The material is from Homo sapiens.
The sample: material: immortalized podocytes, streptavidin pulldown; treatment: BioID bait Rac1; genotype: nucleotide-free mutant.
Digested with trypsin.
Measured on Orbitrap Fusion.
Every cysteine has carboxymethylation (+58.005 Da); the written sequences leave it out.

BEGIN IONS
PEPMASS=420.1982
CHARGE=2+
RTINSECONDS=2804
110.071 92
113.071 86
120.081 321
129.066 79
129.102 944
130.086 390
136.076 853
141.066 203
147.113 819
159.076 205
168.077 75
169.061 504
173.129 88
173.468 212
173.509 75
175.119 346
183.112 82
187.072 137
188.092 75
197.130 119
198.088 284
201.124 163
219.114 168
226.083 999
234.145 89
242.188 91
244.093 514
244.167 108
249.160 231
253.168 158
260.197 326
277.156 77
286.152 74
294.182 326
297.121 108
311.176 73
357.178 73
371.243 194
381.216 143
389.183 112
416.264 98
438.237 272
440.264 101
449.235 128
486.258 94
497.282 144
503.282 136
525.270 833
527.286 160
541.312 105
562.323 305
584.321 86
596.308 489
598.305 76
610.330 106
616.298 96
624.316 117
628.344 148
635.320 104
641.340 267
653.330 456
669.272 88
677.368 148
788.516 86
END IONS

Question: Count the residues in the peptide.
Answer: The peptide has 7 residues.

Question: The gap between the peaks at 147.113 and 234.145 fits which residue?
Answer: For a gap of 87.032, the match is serine (S), with residue mass 87.032.

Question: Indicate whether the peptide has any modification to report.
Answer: No reportable modification.

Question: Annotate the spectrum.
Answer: 147.113 y1 +K, 234.145 y2 +S, 449.235 y4 +TN, 596.308 y5 +F, 244.093 b2 +QD, 129.102 y1-H2O, 130.086 y1-NH3, 226.083 b2-H2O, 120.081 immonium F

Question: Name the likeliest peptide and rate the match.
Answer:
1) QDFTNSK: fairly confident

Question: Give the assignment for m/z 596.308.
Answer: m/z 596.308 = y5; the last 5 residues (FTNSK), charge 1+.

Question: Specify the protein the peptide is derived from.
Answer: Mastermind-like protein 1 (MAML1, Q92585), residues 457 to 463.

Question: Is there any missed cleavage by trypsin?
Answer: No, none.

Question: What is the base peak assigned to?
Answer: Peak m/z 226.083 -> b2-H2O: the first 2 residues (QD), charge 1+ after loss of water.